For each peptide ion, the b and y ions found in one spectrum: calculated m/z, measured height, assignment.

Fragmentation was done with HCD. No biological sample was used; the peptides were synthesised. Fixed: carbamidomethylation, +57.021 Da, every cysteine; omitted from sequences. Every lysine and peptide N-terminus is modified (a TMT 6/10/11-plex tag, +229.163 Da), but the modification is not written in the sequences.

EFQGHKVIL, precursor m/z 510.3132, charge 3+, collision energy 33
[245.186,4] [y2]
[359.213,8] [b1]
[414.714,100] [b5^2]
[419.789,8] [y5^2]
[506.281,12] [b2]
[593.343,35] [b6^2]
[634.340,15] [b3]
[642.877,15] [b7^2]
[691.361,42] [b4]
[701.512,23] [y4]

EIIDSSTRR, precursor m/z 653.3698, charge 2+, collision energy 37
[175.119,100] [y1]
[331.220,6] [y2]
[359.213,25] [b1]
[472.297,19] [b2]
[566.314,19] [b8^2]
[585.381,8] [b3]
[606.332,19] [y5]
[700.408,60] [b4]
[787.440,9] [b5]
[874.472,6] [b6]
[947.527,7] [y8]
[975.520,7] [b7]
[1131.621,36] [b8]

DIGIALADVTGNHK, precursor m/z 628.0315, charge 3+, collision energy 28
[257.171,50] [y2^2]
[314.192,17] [y3^2]
[342.703,50] [y4^2]
[376.276,50] [y1]
[393.227,83] [y5^2]
[442.761,100] [y6^2]
[500.275,17] [y7^2]
[513.335,33] [y2]
[684.399,33] [y4]
[699.424,33] [b5]
[785.447,33] [y5]
[998.572,33] [b8]

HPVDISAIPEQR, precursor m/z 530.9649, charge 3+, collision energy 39
[175.119,13] [y1]
[184.118,2] [b1^2]
[232.645,3] [b2^2]
[265.140,18] [y4^2]
[282.179,11] [b3^2]
[303.178,38] [y2]
[339.692,100] [b4^2]
[367.229,85] [b1]
[396.234,8] [b5^2]
[432.220,7] [y3]
[439.750,10] [b6^2]
[464.282,3] [b2]
[475.269,3] [b7^2]
[529.273,78] [y4]
[563.350,10] [b3]
[642.357,9] [y5]
[678.377,29] [b4]
[713.394,11] [y6]
[791.461,2] [b5]
[800.426,18] [y7]
[878.493,3] [b6]
[913.510,4] [y8]
[949.530,4] [b7]
[1028.537,5] [y9]

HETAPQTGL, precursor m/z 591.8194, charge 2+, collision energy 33
[132.102,7] [y1]
[189.123,9] [y2]
[290.171,17] [y3]
[334.682,12] [b4^2]
[367.229,6] [b1]
[383.208,12] [b5^2]
[418.230,2] [y4]
[447.238,26] [b6^2]
[496.272,8] [b2]
[497.761,12] [b7^2]
[515.282,23] [y5]
[526.272,7] [b8^2]
[597.319,17] [b3]
[668.357,100] [b4]
[765.409,3] [b5]
[893.468,31] [b6]

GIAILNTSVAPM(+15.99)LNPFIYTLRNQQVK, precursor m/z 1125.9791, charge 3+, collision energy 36
[287.192,22] [b1]
[376.276,46] [y1]
[400.276,47] [b2]
[471.313,92] [b3]
[475.344,13] [y2]
[501.306,2] [y6^2]
[557.848,7] [y7^2]
[584.397,100] [b4]
[603.403,8] [y3]
[689.904,7] [y9^2]
[697.481,71] [b5]
[731.461,7] [y4]
[746.446,4] [y10^2]
[811.524,45] [b6]
[845.504,13] [y5]
[868.506,46] [y12^2]
[912.572,30] [b7]
[925.528,15] [y13^2]
[982.070,13] [y14^2]
[999.604,41] [b8]
[1001.605,10] [y6]
[1098.672,57] [b9]
[1114.689,5] [y7]
[1139.633,14] [y17^2]
[1169.709,100] [b10]
[1189.167,7] [y18^2]
[1215.737,10] [y8]
[1232.683,4] [y19^2]
[1283.207,4] [y20^2]
[1340.228,10] [y21^2]
[1378.800,28] [y9]
[1396.770,5] [y22^2]
[1491.885,10] [y10]
[1638.953,3] [y11]
[1736.006,21] [y12]
[1850.049,7] [y13]

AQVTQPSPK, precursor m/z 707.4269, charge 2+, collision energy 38
[301.207,40] [b1]
[376.276,24] [y1]
[429.266,66] [b2]
[473.328,96] [y2]
[528.334,45] [b3]
[560.361,16] [y3]
[629.382,37] [b4]
[657.413,100] [y4]
[757.441,60] [b5]
[886.520,18] [y6]
[941.525,10] [b7]
[985.588,6] [y7]
[1113.646,6] [y8]

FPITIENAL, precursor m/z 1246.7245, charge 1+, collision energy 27
[377.239,100] [b1]
[446.225,2] [y4]
[474.291,8] [b2]
[559.309,1] [y5]
[587.375,67] [b3]
[688.423,80] [b4]
[801.507,92] [b5]
[870.493,77] [y8]
[930.550,90] [b6]
[1044.593,72] [b7]
[1115.630,96] [b8]

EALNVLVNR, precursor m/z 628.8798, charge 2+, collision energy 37
[175.119,42] [y1]
[289.162,8] [y2]
[359.213,32] [b1]
[388.230,7] [y3]
[430.250,29] [b2]
[501.314,10] [y4]
[543.334,24] [b3]
[600.383,7] [y5]
[657.377,100] [b4]
[714.426,17] [y6]
[756.445,86] [b5]
[827.510,15] [y7]
[869.529,46] [b6]
[898.547,41] [y8]
[968.598,12] [b7]